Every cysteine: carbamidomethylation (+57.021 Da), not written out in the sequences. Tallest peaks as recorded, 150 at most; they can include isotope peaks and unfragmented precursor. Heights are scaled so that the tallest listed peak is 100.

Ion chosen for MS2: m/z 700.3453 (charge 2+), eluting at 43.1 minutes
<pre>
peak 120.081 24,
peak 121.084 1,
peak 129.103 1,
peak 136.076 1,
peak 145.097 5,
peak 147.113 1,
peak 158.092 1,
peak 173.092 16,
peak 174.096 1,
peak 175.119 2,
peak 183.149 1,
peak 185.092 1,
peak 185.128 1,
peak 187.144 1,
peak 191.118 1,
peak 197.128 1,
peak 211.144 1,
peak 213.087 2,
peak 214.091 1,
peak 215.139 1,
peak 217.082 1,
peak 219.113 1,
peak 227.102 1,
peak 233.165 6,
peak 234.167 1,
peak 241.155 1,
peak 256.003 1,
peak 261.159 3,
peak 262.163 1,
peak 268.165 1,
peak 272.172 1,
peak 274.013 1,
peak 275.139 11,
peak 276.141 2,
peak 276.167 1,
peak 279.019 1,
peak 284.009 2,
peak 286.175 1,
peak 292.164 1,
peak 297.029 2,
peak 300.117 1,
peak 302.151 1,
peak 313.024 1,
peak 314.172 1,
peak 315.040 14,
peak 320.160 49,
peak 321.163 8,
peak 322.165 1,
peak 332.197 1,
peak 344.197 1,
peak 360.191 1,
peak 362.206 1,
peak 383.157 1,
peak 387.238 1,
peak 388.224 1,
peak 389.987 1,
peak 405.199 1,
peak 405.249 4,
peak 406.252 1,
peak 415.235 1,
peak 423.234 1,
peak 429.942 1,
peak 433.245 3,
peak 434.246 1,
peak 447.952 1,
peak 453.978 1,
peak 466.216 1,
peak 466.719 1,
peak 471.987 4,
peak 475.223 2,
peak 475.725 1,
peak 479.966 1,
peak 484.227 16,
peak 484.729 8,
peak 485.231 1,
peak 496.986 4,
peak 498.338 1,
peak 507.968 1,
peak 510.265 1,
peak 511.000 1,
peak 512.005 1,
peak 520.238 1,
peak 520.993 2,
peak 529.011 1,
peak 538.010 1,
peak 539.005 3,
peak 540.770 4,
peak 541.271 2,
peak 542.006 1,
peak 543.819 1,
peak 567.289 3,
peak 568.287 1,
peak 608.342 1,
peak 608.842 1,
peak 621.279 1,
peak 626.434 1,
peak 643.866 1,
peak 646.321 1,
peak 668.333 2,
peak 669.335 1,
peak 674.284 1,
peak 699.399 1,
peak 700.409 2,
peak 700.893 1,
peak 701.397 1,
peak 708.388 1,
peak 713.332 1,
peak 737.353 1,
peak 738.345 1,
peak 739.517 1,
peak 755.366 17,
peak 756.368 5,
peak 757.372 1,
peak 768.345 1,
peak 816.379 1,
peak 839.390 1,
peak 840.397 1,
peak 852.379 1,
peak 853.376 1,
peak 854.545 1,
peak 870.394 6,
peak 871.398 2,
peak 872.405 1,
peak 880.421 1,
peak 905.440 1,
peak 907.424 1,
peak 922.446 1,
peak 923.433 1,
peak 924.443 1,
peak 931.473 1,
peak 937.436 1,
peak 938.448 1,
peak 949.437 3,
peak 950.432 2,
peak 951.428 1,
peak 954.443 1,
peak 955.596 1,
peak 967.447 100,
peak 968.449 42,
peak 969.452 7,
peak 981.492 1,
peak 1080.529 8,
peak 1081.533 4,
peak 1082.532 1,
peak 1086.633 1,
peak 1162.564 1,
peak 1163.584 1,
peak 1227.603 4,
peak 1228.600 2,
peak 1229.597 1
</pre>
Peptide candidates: {"TAFLPDSTGSFTR": "almost certain"}
Mods: none; Explained intensity: 82%; Protein: Nuclear factor NF-kappa-B p105 subunit (NFKB1, P19838); Species: Homo sapiens; Neutral mass: 1398.676 Da; Order not fixed by the main ion series: T1-A2
Explained peaks: 175.12 [y1+ +R], 276.17 [y2+ +T], 423.23 [y3+ +F], 510.27 [y4+ +S], 567.29 [y5+ +G], 668.33 [y6+ +T], 755.37 [y7+ +S], 870.39 [y8+ +D], 967.45 [y9+ +P], 484.23 [y9++], 1080.53 [y10+ +L], 540.77 [y10++], 1227.60 [y11+ +F], 173.09 [b2+ +TA], 320.16 [b3+ +F], 433.25 [b4+ +L], 158.09 [y1-NH3+], 737.35 [y7-H2O+], 738.35 [y7-NH3+], 852.38 [y8-H2O+], 949.44 [y9-H2O+], 475.22 [y9-H2O++], 302.15 [b3-H2O+], 415.24 [b4-H2O+], 145.10 [a2+], 292.16 [a3+], 405.25 [a4+], 183.15 [LP-CO internal], 185.09 [PD-CO internal], 191.12 [AF-CO internal], 211.14 [LP internal], 213.09 [PD internal], 219.11 [AF internal], 233.17 [FL-CO internal], 261.16 [FL internal], 300.12 [PDS internal], 332.20 [AFL internal], 120.08 [Imm-F], 121.08 [Imm-F 13C], 174.10 [b2+ 13C], 214.09 [PD internal 13C], 234.17 [FL-CO internal 13C], 262.16 [FL internal 13C], 321.16 [b3+ 13C], 322.17 [b3+ 13C2], 406.25 [a4+ 13C], 434.25 [b4+ 13C], 475.73 [y9-H2O++ 13C], 484.73 [y9++ 13C], 485.23 [y9++ 13C2], 541.27 [y10++ 13C], 568.29 [y5+ 13C], 669.34 [y6+ 13C], 756.37 [y7+ 13C], 757.37 [y7+ 13C2], 871.40 [y8+ 13C], 872.41 [y8+ 13C2], 968.45 [y9+ 13C], 969.45 [y9+ 13C2], 1081.53 [y10+ 13C], 1082.53 [y10+ 13C2], 1228.60 [y11+ 13C], 1229.60 [y11+ 13C2]

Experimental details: The origin of the sample is Homo sapiens. Peptides were fragmented with HCD.